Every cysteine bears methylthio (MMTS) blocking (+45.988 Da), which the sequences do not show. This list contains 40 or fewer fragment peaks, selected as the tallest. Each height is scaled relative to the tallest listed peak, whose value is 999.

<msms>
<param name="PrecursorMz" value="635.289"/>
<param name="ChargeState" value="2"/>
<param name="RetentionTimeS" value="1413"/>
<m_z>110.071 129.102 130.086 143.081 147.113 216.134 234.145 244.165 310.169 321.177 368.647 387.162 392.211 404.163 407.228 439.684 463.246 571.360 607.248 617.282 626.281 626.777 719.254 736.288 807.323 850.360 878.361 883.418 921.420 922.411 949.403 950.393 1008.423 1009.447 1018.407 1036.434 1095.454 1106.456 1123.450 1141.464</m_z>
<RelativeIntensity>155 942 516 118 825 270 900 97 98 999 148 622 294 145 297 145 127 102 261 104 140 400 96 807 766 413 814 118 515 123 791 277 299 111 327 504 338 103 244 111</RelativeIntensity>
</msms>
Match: RDDGYEAAASSK
Match confidence: very strong, 99%
Close rivals: none found
Molecular formula: C51H80N16O22
Bond coverage: 8 of 11
Source protein: U4/U6.U5 tri-snRNP-associated protein 1 (SART1, O43290)
Species: Homo sapiens
Neutral mass: 1268.563 Da
Peak labels:
129.10,y1-H2O
130.09,y1-NH3
143.08,internal-AA
147.11,y1
216.13,y2-H2O
234.15,y2
321.18,y3
368.65,b6 2+
387.16,b3
392.21,y4
404.16,b7 2+
439.68,b8 2+
463.25,y5
607.25,b5
626.28,precursor-H2O 2+
626.78,precursor-NH3 2+
719.25,b6-NH3
736.29,b6
807.32,b7
878.36,b8
883.42,y9
949.40,b9
1018.41,b10-H2O
1036.43,b10
1095.45,y11-H2O
1123.45,b11

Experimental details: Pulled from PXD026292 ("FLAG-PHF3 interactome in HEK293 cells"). The sample under study is from Homo sapiens. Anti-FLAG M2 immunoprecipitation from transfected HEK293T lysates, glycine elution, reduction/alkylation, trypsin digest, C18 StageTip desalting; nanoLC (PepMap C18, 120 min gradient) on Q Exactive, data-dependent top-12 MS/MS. The sample: strain: HEK293T; material: cells (anti-FLAG immunoprecipitate); treatment: empty vector control; time: 48 h after transfection; extract: glycine eluate, trypsin digest. The proteins had been digested by trypsin. Which instrument and fragmentation? Q Exactive and HCD.